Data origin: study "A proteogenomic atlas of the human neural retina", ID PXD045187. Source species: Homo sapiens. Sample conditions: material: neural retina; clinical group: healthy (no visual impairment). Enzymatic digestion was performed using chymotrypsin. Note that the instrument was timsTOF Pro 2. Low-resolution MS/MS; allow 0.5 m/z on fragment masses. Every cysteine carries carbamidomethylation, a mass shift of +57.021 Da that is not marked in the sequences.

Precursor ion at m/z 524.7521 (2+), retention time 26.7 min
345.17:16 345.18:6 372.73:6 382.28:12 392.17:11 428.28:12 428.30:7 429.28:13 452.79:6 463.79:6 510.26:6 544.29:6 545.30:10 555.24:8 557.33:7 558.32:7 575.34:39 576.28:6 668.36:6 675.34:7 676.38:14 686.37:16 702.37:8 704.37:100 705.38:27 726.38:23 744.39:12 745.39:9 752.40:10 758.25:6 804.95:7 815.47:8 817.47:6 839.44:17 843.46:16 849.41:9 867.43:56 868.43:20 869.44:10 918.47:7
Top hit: KAIDFEYY
Est. probability: 0.99
Mods: none; Theoretical neutral mass: 1047.4913 Da; Mass error: -1.6 ppm; Bond coverage: 5 of 7; Protein: Pre-mRNA-splicing factor ISY1 homolog (ISY1, Q9ULR0); Taxon: Homo sapiens; Cleavage: one end was not made by the enzyme; Order taken from the database: K1-A2, I3-D4
Matched peaks: 345.17 (y2), 428.28 (b4), 557.33 (b5-H2O), 575.34 (b5), 576.28 (b5 13C), 676.38 (a6), 686.37 (b6-H2O), 704.37 (b6), 705.38 (b6 13C), 839.44 (a7), 849.41 (y6), 867.43 (b7), 868.43 (b7 13C)